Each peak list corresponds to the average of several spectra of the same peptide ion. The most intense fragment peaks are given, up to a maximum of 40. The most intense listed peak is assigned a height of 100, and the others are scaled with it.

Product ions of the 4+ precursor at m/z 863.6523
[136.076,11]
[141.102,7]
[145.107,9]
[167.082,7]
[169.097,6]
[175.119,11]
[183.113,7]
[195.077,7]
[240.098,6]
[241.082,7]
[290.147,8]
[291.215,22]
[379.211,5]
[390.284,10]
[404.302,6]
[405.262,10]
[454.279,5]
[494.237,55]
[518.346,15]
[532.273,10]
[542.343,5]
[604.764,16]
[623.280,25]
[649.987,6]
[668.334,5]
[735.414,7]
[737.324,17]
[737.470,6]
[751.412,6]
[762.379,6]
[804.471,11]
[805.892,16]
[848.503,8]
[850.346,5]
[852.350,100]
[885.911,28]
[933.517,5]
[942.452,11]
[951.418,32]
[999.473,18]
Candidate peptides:
1. [iTRAQ4plex]-AYDENDVQEFVNLC[Carbamidomethyl]SSTC[Carbamidomethyl]EIEK[iTRAQ4plex]LEDR - 99%
Chemical formula: C139[13C]6H227N37[15N]2O54S2 | Calculated monoisotopic mass: 3450.5799 Da
Assigned peaks: 136.076 imm Y, 145.107 tag ion, 175.119 y1, 290.147 y2, 379.211 b2, 494.237 b3, 532.273 y4, 623.280 b4, 668.334 y9 2+, 737.324 b5, 762.379 y11 2+, 804.471 y5, 805.892 y12 2+, 852.350 b6, 885.911 y13 2+, 933.517 y6, 942.452 y14 2+, 951.418 b7, 999.473 y15 2+

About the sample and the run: The sample was prepared from Plasmodium falciparum. Fragmentation: HCD.